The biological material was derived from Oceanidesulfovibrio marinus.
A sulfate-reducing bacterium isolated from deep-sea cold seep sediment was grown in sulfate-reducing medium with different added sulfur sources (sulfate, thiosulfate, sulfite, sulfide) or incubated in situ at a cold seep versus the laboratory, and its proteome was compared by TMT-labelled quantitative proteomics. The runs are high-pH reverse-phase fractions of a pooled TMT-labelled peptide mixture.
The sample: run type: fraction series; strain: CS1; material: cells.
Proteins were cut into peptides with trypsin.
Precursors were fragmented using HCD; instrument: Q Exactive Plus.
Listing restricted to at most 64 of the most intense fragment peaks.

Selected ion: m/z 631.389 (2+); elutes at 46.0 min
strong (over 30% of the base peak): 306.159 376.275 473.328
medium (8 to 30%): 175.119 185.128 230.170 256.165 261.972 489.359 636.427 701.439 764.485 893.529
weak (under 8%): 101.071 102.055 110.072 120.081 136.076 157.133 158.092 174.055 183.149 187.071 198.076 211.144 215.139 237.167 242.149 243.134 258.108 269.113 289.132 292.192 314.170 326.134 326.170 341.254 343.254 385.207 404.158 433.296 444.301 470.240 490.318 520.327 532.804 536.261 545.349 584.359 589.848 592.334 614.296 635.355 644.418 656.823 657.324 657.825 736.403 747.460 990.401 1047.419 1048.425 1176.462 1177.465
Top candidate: IAALEQFLK(+229.16) (0.99)
Modifications: a TMT 6/10/11-plex tag on K9 | Calculated mass: 1260.7645 Da | Share of listed intensity explained: 34% | Backbone bonds with an ion: 7 of 8 | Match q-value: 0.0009 | Precursor neutral mass: 1260.763 Da | Residues the ladder does not order: I1-A2
Fragment assignments: 376.275 y1, 489.359 y2, 636.427 y3, 764.485 y4, 893.529 y5, 185.128 b2, 256.165 b3, 747.460 y4-NH3, 157.133 a2, 314.170 int. ALE, 385.207 int. AALE, 101.071 imm. Q, 102.055 imm. E, 120.081 imm. F, 230.170 whole tag